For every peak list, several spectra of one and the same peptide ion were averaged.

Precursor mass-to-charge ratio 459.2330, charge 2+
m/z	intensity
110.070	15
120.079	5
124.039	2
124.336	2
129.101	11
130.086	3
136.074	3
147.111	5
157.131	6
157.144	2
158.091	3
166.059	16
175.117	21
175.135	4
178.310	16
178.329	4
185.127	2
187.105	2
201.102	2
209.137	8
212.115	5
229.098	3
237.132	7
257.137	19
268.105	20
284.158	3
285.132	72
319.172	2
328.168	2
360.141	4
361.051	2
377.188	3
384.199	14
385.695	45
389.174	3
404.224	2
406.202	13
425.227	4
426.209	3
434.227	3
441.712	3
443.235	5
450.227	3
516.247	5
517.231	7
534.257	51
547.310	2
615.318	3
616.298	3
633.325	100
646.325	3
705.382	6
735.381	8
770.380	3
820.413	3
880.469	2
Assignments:
110.07 → imm(H)
120.08 → imm(F)
158.09 → y1-NH3
175.12 → y1
209.14 → internal HV-CO
237.13 → internal HV
257.14 → a2
285.13 → b2
319.17 → y3
360.14 → internal QSSG
384.20 → b3
385.70 → y7(2+)
389.17 → y4-NH3
406.20 → y4
450.23 → precursor-H2O(2+)
516.25 → y5-H2O
517.23 → y5-NH3
534.26 → y5
615.32 → y6-H2O
616.30 → y6-NH3
633.33 → y6
770.38 → y7
Sequences that fit:
- FHVQSSGR (secure, 99%)
Molecular formula: C39H60N14O12 | Calculated mass: 916.4515 Da | Matched intensity: 72% | From protein: ATP-dependent Clp protease ATP-binding subunit ClpA (clpA, P0ABH9) | Protein positions: 93-100

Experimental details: The sample comes from Escherichia coli. MS2 fragmentation method: HCD.